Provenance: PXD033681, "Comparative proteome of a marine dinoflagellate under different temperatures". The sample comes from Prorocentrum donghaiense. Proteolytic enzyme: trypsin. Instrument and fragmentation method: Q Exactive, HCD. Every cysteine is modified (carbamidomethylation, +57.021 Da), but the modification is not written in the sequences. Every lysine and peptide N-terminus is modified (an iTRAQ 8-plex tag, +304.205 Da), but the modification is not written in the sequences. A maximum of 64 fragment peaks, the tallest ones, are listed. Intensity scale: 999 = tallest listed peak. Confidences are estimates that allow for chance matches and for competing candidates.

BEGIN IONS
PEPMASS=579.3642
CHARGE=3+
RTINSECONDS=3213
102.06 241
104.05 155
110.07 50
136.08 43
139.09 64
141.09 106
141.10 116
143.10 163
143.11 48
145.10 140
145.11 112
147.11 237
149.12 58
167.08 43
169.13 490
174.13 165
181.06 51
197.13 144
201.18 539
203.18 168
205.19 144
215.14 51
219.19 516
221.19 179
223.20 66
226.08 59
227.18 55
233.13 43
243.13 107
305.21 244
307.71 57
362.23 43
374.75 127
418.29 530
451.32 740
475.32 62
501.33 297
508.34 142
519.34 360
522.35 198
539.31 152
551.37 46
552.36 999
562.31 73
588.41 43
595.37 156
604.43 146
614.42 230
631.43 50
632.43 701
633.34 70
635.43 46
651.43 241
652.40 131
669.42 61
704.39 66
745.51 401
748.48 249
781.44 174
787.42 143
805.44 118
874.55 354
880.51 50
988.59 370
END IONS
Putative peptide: LTLLENPVTK (very high)
PTMs: only the fixed ones
Elemental formula: C65[13C]14H138N18[15N]2O22
Error: +0.2 ppm
Bonds covered: 9 of 9
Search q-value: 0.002
From protein: Uncharacterized protein (PCOR1329_LOCUS16946, A0ABN9R1Z7)
Residues: 117-126
Precursor neutral mass: 1735.071 Da
Ion assignments: 102.06 = immonium E, 169.13 = internal PV-CO, 197.13 = internal PV, 215.14 = internal TL, 227.18 = internal LL, 243.13 = internal LE, 305.21 = whole tag, 374.75 = y4^2, 418.29 = b1, 451.32 = y1, 501.33 = b2-H2O, 519.34 = b2, 552.36 = y2, 604.43 = a3, 614.42 = b3-H2O, 632.43 = b3, 651.43 = y3, 745.51 = b4, 748.48 = y4, 874.55 = b5, 988.59 = b6